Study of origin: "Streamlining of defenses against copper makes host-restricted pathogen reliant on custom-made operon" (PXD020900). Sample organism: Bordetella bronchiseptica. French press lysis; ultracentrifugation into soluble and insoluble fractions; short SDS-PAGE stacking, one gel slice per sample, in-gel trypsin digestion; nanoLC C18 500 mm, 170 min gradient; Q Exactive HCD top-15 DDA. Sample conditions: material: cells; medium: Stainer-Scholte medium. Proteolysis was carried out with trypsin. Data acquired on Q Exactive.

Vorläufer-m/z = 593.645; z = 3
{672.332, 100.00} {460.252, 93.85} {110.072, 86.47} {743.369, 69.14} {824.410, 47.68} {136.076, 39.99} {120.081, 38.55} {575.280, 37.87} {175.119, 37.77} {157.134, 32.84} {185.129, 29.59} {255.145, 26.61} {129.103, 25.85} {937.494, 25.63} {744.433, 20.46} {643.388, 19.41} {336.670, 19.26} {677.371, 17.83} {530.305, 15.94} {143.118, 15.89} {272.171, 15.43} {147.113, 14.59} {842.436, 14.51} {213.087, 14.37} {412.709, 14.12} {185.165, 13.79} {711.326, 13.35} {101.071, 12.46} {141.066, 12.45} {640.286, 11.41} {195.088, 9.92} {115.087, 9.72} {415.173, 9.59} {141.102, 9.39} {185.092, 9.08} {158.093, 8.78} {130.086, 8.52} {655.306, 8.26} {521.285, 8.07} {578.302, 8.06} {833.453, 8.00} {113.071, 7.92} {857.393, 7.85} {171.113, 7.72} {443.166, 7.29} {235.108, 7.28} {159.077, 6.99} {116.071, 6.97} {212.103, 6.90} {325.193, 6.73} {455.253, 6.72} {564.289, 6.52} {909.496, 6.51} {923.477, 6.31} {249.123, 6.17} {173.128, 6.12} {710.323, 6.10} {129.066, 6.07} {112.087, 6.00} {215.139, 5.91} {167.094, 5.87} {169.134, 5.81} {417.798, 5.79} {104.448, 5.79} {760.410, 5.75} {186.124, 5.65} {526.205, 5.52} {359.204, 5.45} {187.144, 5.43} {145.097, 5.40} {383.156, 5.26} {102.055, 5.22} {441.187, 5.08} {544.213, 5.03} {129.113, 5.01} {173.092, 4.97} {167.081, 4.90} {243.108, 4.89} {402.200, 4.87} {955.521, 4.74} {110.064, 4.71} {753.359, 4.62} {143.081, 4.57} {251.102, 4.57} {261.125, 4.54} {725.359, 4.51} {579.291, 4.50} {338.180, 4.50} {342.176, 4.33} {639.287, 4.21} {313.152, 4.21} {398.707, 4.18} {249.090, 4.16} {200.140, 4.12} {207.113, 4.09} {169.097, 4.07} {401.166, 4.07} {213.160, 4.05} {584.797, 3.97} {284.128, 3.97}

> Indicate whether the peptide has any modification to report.
Affirmative: oxidation on M8.

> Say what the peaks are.
y1 +R = 175.119, y2 +P = 272.171, y3 +S = 359.204, y4 +T = 460.252, y5 +D = 575.280, y6 +P = 672.332, y6^2+ = 336.670, y7 +A = 743.369, y8 +V = 842.436, y9 +L = 955.521, b2 +LA = 185.129, b5 +AQH = 521.285, b6 +G = 578.302, b7 +V = 677.371, b8 +M[Oxidation] = 824.410, b8^2+ = 412.709, b9 +L = 937.494, y1-NH3 = 158.093, y2-NH3 = 255.145, y3-NH3 = 342.176, y6-NH3 = 655.306, y7-H2O = 725.359, b8-CH4SO = 760.410, a2 = 157.134, a9 = 909.496, AA-CO internal = 115.087, AP-CO internal = 141.102, AA internal = 143.081, VA-CO internal = 143.118, SP-H2O internal = 167.081, HG-CO internal = 167.094, AP internal = 169.097, VA internal = 171.113, SP internal = 185.092, LV-CO internal = 185.165, HG internal = 195.088, PD internal = 213.087, LV internal = 213.160, M[Oxidation]L internal = 261.125, PDTS internal = 401.166, immonium Q = 101.071, immonium H = 110.072, immonium R-NH3 = 112.087, immonium R = 129.113

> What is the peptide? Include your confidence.
LAAQHGVM[Oxidation]LVAPDTSPR
Probability correct: 0.99
Could also be: none in contention

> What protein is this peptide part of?
S-formylglutathione hydrolase (fghA, A0ABR4RK75), residues 71 to 87.

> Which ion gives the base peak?
That's y6 at m/z 672.332, in other words the last 6 residues (PDTSPR), charge 1+.

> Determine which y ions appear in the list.
y1, y2, y3, y4, y5, y6, y7, y8 and y9.